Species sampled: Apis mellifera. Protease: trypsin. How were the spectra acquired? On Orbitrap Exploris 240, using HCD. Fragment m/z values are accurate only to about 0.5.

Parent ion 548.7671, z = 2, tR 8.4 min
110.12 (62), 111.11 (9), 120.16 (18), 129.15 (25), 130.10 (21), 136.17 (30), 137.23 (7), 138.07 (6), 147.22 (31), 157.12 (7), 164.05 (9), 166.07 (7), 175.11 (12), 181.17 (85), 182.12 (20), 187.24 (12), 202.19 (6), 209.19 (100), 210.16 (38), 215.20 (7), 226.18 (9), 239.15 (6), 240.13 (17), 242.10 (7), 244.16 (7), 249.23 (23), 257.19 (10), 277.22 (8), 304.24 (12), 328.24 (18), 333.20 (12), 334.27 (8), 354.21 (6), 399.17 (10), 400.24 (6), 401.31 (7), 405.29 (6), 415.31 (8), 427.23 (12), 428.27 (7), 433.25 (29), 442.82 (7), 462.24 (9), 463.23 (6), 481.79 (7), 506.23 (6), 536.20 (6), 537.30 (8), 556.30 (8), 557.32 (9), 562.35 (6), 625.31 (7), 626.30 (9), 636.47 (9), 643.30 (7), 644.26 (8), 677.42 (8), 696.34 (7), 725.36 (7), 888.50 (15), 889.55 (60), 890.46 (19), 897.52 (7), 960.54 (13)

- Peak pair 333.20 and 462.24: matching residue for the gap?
  Difference 129.04, in line with glutamate (E) (residue mass 129.04).

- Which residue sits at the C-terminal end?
  Lysine [K].

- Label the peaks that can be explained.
  147.22: y1 +K
333.20: y3 +SV
462.24: y4 +E
888.50: y8
209.19: b2 +HA
536.20: b5 +PDD
129.15: y1-H2O
181.17: a2

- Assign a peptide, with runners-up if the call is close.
  HAPDDVESVK 99%

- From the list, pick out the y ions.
  y1, y3, y4 and y8.